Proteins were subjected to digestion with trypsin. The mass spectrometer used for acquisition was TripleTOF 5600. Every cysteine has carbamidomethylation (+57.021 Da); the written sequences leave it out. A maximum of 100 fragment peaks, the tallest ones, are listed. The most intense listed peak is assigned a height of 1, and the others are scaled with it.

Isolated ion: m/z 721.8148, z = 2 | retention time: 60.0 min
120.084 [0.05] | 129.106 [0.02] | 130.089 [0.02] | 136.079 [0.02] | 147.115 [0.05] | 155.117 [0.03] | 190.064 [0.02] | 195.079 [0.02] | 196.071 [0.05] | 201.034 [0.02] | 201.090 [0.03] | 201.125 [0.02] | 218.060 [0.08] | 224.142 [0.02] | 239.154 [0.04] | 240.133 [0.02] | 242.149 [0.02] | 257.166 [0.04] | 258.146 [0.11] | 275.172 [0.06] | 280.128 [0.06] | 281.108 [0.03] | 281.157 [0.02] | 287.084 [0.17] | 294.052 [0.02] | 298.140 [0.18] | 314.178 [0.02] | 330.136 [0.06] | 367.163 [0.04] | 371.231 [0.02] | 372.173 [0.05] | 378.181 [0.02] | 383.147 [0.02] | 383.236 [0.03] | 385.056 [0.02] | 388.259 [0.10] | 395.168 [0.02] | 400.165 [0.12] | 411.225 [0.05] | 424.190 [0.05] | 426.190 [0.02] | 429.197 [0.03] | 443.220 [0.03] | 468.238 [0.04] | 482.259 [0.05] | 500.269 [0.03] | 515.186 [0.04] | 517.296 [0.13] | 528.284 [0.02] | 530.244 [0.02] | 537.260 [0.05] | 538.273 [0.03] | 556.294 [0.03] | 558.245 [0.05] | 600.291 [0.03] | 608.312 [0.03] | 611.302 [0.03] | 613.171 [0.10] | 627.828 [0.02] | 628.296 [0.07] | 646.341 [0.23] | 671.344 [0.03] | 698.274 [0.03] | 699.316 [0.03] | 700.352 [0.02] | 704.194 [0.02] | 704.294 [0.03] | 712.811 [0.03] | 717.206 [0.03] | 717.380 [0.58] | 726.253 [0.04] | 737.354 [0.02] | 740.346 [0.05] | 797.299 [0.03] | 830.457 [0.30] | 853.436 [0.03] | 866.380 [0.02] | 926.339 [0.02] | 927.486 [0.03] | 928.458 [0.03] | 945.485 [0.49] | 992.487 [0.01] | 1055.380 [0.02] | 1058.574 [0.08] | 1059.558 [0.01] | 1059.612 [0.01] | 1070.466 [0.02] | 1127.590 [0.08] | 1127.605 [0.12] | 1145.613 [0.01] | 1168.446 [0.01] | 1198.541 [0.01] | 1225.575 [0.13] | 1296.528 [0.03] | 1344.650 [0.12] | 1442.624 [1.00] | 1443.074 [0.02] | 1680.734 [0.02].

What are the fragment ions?
147.115 (y1), 275.172 (y2), 388.259 (y3), 517.296 (y4), 646.341 (y5), 717.380 (y6), 830.457 (y7), 945.485 (y8), 1058.574 (y9), 1225.575 (y10), 218.060 (b2), 385.056 (b3), 613.171 (b5), 726.253 (b6), 797.299 (b7), 926.339 (b8), 1055.380 (b9), 1168.446 (b10), 1296.528 (b11), 258.146 (y2-17), 371.231 (y3-17), 500.269 (y4-17), 700.352 (y6-17), 927.486 (y8-18), 928.458 (y8-17), 1127.590 (y10-98), 287.084 (b3-98), 400.165 (b4-98), 515.186 (b5-98), 699.316 (b7-98), 1070.466 (b10-98), 1198.541 (b11-98), 190.064 (a2), 712.811 (precursor-18^2), 1442.624 (precursor), 242.149 (int LQ), 429.197 (int DLAE)

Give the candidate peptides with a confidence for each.
GCS[+79.9663]LDLAEELQK
Match probability: 0.99

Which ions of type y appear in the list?
y1, y2, y3, y4, y5, y6, y7, y8, y9 and y10.

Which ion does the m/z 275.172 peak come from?
m/z 275.172 is assigned as y2, that is, the last 2 residues (QK), charge 1+.